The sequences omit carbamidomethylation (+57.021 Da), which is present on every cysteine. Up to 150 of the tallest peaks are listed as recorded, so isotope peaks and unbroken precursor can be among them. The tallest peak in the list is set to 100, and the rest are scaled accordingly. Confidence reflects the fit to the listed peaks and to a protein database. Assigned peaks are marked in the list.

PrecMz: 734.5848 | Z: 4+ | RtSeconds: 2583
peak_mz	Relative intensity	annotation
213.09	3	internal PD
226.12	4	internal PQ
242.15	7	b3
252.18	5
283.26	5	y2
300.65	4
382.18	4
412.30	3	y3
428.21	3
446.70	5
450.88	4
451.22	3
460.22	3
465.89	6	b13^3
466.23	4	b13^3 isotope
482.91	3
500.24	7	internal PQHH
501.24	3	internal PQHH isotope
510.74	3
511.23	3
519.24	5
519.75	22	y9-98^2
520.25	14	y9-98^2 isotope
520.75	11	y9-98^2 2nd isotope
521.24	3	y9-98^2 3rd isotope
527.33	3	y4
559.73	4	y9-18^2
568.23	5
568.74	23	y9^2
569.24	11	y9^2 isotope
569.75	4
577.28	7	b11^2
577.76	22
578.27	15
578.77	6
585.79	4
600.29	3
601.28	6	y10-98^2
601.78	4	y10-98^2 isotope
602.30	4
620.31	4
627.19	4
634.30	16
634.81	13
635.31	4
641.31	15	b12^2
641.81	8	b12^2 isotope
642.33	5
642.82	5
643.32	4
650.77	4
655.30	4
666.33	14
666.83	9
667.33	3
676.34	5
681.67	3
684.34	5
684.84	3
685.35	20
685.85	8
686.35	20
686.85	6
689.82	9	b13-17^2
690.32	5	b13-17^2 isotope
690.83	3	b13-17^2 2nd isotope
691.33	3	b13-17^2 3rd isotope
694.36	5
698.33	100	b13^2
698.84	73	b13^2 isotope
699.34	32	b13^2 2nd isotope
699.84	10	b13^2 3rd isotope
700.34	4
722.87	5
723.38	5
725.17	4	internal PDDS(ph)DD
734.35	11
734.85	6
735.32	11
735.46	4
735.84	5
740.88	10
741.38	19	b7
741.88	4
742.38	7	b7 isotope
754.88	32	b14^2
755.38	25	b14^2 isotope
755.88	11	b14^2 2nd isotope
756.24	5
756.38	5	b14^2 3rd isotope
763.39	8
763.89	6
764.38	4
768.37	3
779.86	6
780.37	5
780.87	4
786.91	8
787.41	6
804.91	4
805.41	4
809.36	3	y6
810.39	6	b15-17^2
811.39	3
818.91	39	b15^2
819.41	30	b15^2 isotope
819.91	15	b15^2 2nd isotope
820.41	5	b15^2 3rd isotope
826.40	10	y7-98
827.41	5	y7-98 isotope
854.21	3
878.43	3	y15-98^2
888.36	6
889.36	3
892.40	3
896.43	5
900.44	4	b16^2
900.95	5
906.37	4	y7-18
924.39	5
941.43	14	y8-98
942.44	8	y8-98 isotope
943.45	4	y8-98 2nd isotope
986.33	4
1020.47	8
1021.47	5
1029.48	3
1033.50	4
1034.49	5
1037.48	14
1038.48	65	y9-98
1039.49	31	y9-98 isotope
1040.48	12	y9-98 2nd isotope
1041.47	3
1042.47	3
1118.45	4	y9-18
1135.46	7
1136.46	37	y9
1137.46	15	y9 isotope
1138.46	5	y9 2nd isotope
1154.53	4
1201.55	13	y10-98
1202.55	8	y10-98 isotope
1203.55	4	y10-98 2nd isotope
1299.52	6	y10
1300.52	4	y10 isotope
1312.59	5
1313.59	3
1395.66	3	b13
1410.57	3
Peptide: AGIPQHHPPM(ox)AQNLQYPDDS(ph)DDEK(+4)K(+4) (confidence 0.99)
PTMs: oxidation on M10, phosphorylation on S20, a SILAC label on K24 and a SILAC label on K25; Molecular formula: C121H176[2H]8N35O46PS; Theoretical neutral mass: 2934.3095 Da; Error: +0.2 ppm; Matched intensity: 63%

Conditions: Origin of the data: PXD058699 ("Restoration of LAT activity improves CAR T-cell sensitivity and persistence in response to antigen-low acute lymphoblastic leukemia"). Sample species: Homo sapiens. Conditions of this sample: strain: Jurkat (CD22BBz CAR clone) co-incubated with NALM6; material: cells; time: 15 min co-incubation; extract: phosphopeptides (TiO2 and Fe-NTA enrichment); fraction: high pH fraction 6. Proteolytic enzyme: trypsin. For these measurements the instrument was Q Exactive HF-X and fragmentation was done by HCD.